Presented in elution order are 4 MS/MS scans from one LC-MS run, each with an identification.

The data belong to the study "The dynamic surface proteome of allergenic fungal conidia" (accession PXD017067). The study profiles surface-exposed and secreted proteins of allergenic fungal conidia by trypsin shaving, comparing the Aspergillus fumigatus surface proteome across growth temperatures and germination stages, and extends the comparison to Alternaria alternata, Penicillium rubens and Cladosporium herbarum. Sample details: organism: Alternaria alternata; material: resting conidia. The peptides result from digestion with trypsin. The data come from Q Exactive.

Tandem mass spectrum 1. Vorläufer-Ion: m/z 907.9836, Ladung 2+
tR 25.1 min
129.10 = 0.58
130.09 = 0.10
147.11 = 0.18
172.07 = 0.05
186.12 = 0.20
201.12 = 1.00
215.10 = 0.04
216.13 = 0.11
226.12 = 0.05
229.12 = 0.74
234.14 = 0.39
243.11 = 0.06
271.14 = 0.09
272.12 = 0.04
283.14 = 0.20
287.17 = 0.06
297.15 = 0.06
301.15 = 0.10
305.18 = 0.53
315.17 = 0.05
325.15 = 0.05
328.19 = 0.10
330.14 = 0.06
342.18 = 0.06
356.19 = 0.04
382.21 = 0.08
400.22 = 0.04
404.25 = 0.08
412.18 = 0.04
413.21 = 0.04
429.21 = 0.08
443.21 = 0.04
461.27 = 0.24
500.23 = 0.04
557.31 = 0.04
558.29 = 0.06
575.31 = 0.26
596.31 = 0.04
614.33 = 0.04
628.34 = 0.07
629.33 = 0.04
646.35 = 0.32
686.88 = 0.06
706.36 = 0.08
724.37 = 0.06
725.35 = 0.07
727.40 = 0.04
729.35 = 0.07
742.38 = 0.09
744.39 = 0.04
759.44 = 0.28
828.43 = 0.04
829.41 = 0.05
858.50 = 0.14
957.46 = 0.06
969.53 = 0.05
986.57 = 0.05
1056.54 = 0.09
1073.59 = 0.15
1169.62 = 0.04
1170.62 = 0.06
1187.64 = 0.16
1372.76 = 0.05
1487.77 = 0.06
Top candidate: DIVDGKNSQVLANGVASK
Match confidence: firm
PTMs: none | Protein: 40S ribosomal protein S18 (AA0117_g1070, A0A177DXZ8) | Residues whose order the peaks leave open: D1-I2
Annotated peaks:
129.10 = 0.58 "y1-H2O+"
130.09 = 0.10 "y1-NH3+"
147.11 = 0.18 "y1+"
172.07 = 0.05 "internal NG"
186.12 = 0.20 "internal GK"
201.12 = 1.00 "a2+"
215.10 = 0.04 "internal VD"
216.13 = 0.11 "y2-H2O+"
226.12 = 0.05 "unassigned"
229.12 = 0.74 "b2+"
234.14 = 0.39 "y2+"
243.11 = 0.06 "internal ANG"
271.14 = 0.09 "internal NGV"
272.12 = 0.04 "internal VDG"
283.14 = 0.20 "unassigned"
287.17 = 0.06 "y3-H2O+"
297.15 = 0.06 "internal SQV-H2O"
301.15 = 0.10 "internal DGK"
305.18 = 0.53 "y3+"
315.17 = 0.05 "internal SQV"
325.15 = 0.05 "unassigned"
328.19 = 0.10 "b3+"
330.14 = 0.06 "internal NSQ"
342.18 = 0.06 "internal ANGV"
356.19 = 0.04 "internal LANG"
382.21 = 0.08 "unassigned"
400.22 = 0.04 "internal VDGK"
404.25 = 0.08 "y4+"
412.18 = 0.04 "unassigned"
413.21 = 0.04 "unassigned"
429.21 = 0.08 "internal NSQV"
443.21 = 0.04 "b4+"
461.27 = 0.24 "y5+"
500.23 = 0.04 "b5+"
557.31 = 0.04 "y6-H2O+"
558.29 = 0.06 "y6-NH3+"
575.31 = 0.26 "y6+"
596.31 = 0.04 "unassigned"
614.33 = 0.04 "unassigned"
628.34 = 0.07 "unassigned"
629.33 = 0.04 "y7-NH3+"
646.35 = 0.32 "y7+"
686.88 = 0.06 "y14++"
706.36 = 0.08 "b14++"
724.37 = 0.06 "b7-H2O+"
725.35 = 0.07 "b7-NH3+"
727.40 = 0.04 "unassigned"
729.35 = 0.07 "unassigned"
742.38 = 0.09 "b7+"
744.39 = 0.04 "y15++"
759.44 = 0.28 "y8+"
828.43 = 0.04 "unassigned"
829.41 = 0.05 "b8+"
858.50 = 0.14 "y9+"
957.46 = 0.06 "b9+"
969.53 = 0.05 "y10-NH3+"
986.57 = 0.05 "y10+"
1056.54 = 0.09 "unassigned"
1073.59 = 0.15 "y11+"
1169.62 = 0.04 "b11+"
1170.62 = 0.06 "y12-NH3+"
1187.64 = 0.16 "y12+"
1372.76 = 0.05 "y14+"
1487.77 = 0.06 "y15+"

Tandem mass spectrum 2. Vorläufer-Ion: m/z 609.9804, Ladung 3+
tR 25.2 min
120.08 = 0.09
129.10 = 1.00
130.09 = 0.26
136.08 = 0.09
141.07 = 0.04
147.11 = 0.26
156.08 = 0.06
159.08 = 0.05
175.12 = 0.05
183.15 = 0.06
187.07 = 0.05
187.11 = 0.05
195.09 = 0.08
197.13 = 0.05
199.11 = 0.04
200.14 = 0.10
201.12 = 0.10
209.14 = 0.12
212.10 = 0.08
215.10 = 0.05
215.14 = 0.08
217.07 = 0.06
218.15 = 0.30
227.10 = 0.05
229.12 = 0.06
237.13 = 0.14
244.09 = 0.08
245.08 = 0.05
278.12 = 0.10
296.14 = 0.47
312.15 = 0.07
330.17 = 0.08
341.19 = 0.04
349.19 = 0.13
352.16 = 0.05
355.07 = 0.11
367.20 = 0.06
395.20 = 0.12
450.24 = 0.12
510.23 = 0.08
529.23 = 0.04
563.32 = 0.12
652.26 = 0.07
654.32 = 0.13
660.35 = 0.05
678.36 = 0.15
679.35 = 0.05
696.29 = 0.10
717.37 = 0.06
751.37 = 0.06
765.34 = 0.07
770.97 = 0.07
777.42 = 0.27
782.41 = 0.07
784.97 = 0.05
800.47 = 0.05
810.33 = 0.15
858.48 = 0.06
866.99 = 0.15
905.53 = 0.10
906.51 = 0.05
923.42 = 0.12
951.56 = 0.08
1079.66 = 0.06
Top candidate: TGHVDGENLKVDLTMAK
Match confidence: firm
PTMs: none | Protein: OsmC-like protein (AA0117_g6734, A0A177D985) | Residues whose order the peaks leave open: T1-G2, G6-E7
Annotated peaks:
120.08 = 0.09 "unassigned"
129.10 = 1.00 "y1-H2O+"
130.09 = 0.26 "y1-NH3+"
136.08 = 0.09 "unassigned"
141.07 = 0.04 "b2-H2O+"
147.11 = 0.26 "y1+"
156.08 = 0.06 "unassigned"
159.08 = 0.05 "b2+"
175.12 = 0.05 "unassigned"
183.15 = 0.06 "unassigned"
187.07 = 0.05 "internal GE"
187.11 = 0.05 "internal VD-CO"
195.09 = 0.08 "internal GH"
197.13 = 0.05 "internal LT-H2O"
199.11 = 0.04 "unassigned"
200.14 = 0.10 "y2-H2O+"
201.12 = 0.10 "y2-NH3+"
209.14 = 0.12 "internal HV-CO"
212.10 = 0.08 "unassigned"
215.10 = 0.05 "internal VD"
215.14 = 0.08 "internal LT"
217.07 = 0.06 "unassigned"
218.15 = 0.30 "y2+"
227.10 = 0.05 "unassigned"
229.12 = 0.06 "internal DL"
237.13 = 0.14 "internal HV"
244.09 = 0.08 "internal EN"
245.08 = 0.05 "unassigned"
278.12 = 0.10 "b3-H2O+"
296.14 = 0.47 "b3+"
312.15 = 0.07 "internal DLT-H2O"
330.17 = 0.08 "internal DLT"
341.19 = 0.04 "unassigned"
349.19 = 0.13 "y3+"
352.16 = 0.05 "internal HVD"
355.07 = 0.11 "unassigned"
367.20 = 0.06 "unassigned"
395.20 = 0.12 "b4+"
450.24 = 0.12 "y4+"
510.23 = 0.08 "b5+"
529.23 = 0.04 "unassigned"
563.32 = 0.12 "y5+"
652.26 = 0.07 "unassigned"
654.32 = 0.13 "unassigned"
660.35 = 0.05 "y6-H2O+"
678.36 = 0.15 "y6+"
679.35 = 0.05 "unassigned"
696.29 = 0.10 "b7+"
717.37 = 0.06 "y13++"
751.37 = 0.06 "unassigned"
765.34 = 0.07 "unassigned"
770.97 = 0.07 "unassigned"
777.42 = 0.27 "y7+"
782.41 = 0.07 "unassigned"
784.97 = 0.05 "unassigned"
800.47 = 0.05 "unassigned"
810.33 = 0.15 "b8+"
858.48 = 0.06 "unassigned"
866.99 = 0.15 "unassigned"
905.53 = 0.10 "y8+"
906.51 = 0.05 "unassigned"
923.42 = 0.12 "b9+"
951.56 = 0.08 "unassigned"
1079.66 = 0.06 "unassigned"

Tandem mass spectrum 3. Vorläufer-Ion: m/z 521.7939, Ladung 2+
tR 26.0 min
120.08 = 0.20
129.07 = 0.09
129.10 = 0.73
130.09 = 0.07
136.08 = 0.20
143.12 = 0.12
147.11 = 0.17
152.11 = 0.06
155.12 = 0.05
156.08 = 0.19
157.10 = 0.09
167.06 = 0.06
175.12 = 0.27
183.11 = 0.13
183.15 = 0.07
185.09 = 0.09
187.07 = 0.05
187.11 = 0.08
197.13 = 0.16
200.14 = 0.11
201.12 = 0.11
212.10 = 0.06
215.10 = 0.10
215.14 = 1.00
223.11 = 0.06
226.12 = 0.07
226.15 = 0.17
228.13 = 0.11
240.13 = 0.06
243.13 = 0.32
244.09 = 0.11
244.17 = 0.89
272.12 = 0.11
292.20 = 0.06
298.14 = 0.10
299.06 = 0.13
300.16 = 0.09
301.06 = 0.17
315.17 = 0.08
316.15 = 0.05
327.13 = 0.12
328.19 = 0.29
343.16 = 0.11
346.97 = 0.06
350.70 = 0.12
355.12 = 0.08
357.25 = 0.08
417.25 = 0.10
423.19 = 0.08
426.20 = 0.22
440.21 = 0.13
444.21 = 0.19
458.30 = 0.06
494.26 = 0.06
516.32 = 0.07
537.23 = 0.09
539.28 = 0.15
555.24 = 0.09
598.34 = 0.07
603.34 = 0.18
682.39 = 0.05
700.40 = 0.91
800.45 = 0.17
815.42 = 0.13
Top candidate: LEGADVTIPK
Match confidence: firm
PTMs: none | Protein: threonine--tRNA ligase (AA0117_g922, A0A177DXJ8) | Residues whose order the peaks leave open: L1-E2, A4-V6
Annotated peaks:
120.08 = 0.20 "unassigned"
129.07 = 0.09 "unassigned"
129.10 = 0.73 "y1-H2O+"
130.09 = 0.07 "y1-NH3+"
136.08 = 0.20 "unassigned"
143.12 = 0.12 "unassigned"
147.11 = 0.17 "y1+"
152.11 = 0.06 "unassigned"
155.12 = 0.05 "unassigned"
156.08 = 0.19 "unassigned"
157.10 = 0.09 "unassigned"
167.06 = 0.06 "unassigned"
175.12 = 0.27 "unassigned"
183.11 = 0.13 "unassigned"
183.15 = 0.07 "unassigned"
185.09 = 0.09 "unassigned"
187.07 = 0.05 "unassigned"
187.11 = 0.08 "unassigned"
197.13 = 0.16 "unassigned"
200.14 = 0.11 "unassigned"
201.12 = 0.11 "unassigned"
212.10 = 0.06 "unassigned"
215.10 = 0.10 "unassigned"
215.14 = 1.00 "a2+"
223.11 = 0.06 "unassigned"
226.12 = 0.07 "unassigned"
226.15 = 0.17 "y2-H2O+"
228.13 = 0.11 "unassigned"
240.13 = 0.06 "unassigned"
243.13 = 0.32 "b2+"
244.09 = 0.11 "internal GAD"
244.17 = 0.89 "y2+"
272.12 = 0.11 "unassigned"
292.20 = 0.06 "unassigned"
298.14 = 0.10 "internal DVT-H2O"
299.06 = 0.13 "unassigned"
300.16 = 0.09 "b3+"
301.06 = 0.17 "unassigned"
315.17 = 0.08 "unassigned"
316.15 = 0.05 "internal DVT"
327.13 = 0.12 "unassigned"
328.19 = 0.29 "unassigned"
343.16 = 0.11 "internal GADV"
346.97 = 0.06 "unassigned"
350.70 = 0.12 "unassigned"
355.12 = 0.08 "unassigned"
357.25 = 0.08 "y3+"
417.25 = 0.10 "unassigned"
423.19 = 0.08 "unassigned"
426.20 = 0.22 "unassigned"
440.21 = 0.13 "unassigned"
444.21 = 0.19 "unassigned"
458.30 = 0.06 "y4+"
494.26 = 0.06 "unassigned"
516.32 = 0.07 "unassigned"
537.23 = 0.09 "unassigned"
539.28 = 0.15 "unassigned"
555.24 = 0.09 "unassigned"
598.34 = 0.07 "unassigned"
603.34 = 0.18 "unassigned"
682.39 = 0.05 "unassigned"
700.40 = 0.91 "unassigned"
800.45 = 0.17 "y8+"
815.42 = 0.13 "unassigned"

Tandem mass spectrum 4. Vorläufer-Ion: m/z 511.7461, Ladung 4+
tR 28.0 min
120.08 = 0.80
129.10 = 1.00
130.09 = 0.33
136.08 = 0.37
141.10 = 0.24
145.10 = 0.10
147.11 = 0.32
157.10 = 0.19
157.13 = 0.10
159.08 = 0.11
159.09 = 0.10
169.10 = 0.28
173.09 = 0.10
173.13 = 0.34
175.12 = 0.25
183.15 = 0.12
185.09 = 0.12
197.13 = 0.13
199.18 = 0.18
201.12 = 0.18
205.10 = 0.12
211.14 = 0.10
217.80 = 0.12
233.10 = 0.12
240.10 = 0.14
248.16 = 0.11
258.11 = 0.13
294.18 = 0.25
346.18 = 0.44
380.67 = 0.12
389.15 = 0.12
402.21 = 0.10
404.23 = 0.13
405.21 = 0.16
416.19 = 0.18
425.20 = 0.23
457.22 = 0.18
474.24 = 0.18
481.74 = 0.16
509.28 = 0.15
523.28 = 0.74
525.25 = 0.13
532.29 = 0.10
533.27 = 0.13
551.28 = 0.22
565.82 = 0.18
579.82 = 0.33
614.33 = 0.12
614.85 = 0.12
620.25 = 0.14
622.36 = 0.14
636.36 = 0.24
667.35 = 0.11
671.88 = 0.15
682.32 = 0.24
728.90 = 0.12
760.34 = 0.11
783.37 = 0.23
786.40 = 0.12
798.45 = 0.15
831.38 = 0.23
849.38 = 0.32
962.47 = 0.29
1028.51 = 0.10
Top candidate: ATHHETTALPAMTMEQFK
Match confidence: good
PTMs: none | Protein: Allergen (AA0117_g257, A0A177DTM5) | Residues whose order the peaks leave open: A1-T2, H3-A8, P10-M12, E15-Q16
Annotated peaks:
120.08 = 0.80 "Imm-F"
129.10 = 1.00 "y1-H2O+"
130.09 = 0.33 "y1-NH3+"
136.08 = 0.37 "unassigned"
141.10 = 0.24 "unassigned"
145.10 = 0.10 "a2+"
147.11 = 0.32 "y1+"
157.10 = 0.19 "unassigned"
157.13 = 0.10 "unassigned"
159.08 = 0.11 "unassigned"
159.09 = 0.10 "unassigned"
169.10 = 0.28 "unassigned"
173.09 = 0.10 "b2+"
173.13 = 0.34 "unassigned"
175.12 = 0.25 "unassigned"
183.15 = 0.12 "unassigned"
185.09 = 0.12 "unassigned"
197.13 = 0.13 "unassigned"
199.18 = 0.18 "unassigned"
201.12 = 0.18 "unassigned"
205.10 = 0.12 "unassigned"
211.14 = 0.10 "unassigned"
217.80 = 0.12 "unassigned"
233.10 = 0.12 "unassigned"
240.10 = 0.14 "unassigned"
248.16 = 0.11 "unassigned"
258.11 = 0.13 "unassigned"
294.18 = 0.25 "y2+"
346.18 = 0.44 "unassigned"
380.67 = 0.12 "b7-H2O++"
389.15 = 0.12 "internal MEQ"
402.21 = 0.10 "unassigned"
404.23 = 0.13 "y3-H2O+"
405.21 = 0.16 "y3-NH3+"
416.19 = 0.18 "b8-H2O++"
425.20 = 0.23 "b8++"
457.22 = 0.18 "unassigned"
474.24 = 0.18 "unassigned"
481.74 = 0.16 "b9++"
509.28 = 0.15 "unassigned"
523.28 = 0.74 "unassigned"
525.25 = 0.13 "unassigned"
532.29 = 0.10 "unassigned"
533.27 = 0.13 "y4-H2O+"
551.28 = 0.22 "y4+"
565.82 = 0.18 "unassigned"
579.82 = 0.33 "unassigned"
614.33 = 0.12 "unassigned"
614.85 = 0.12 "unassigned"
620.25 = 0.14 "unassigned"
622.36 = 0.14 "unassigned"
636.36 = 0.24 "unassigned"
667.35 = 0.11 "unassigned"
671.88 = 0.15 "unassigned"
682.32 = 0.24 "y5+"
728.90 = 0.12 "unassigned"
760.34 = 0.11 "b7-H2O+"
783.37 = 0.23 "y6+"
786.40 = 0.12 "unassigned"
798.45 = 0.15 "unassigned"
831.38 = 0.23 "b8-H2O+"
849.38 = 0.32 "b8+"
962.47 = 0.29 "b9+"
1028.51 = 0.10 "unassigned"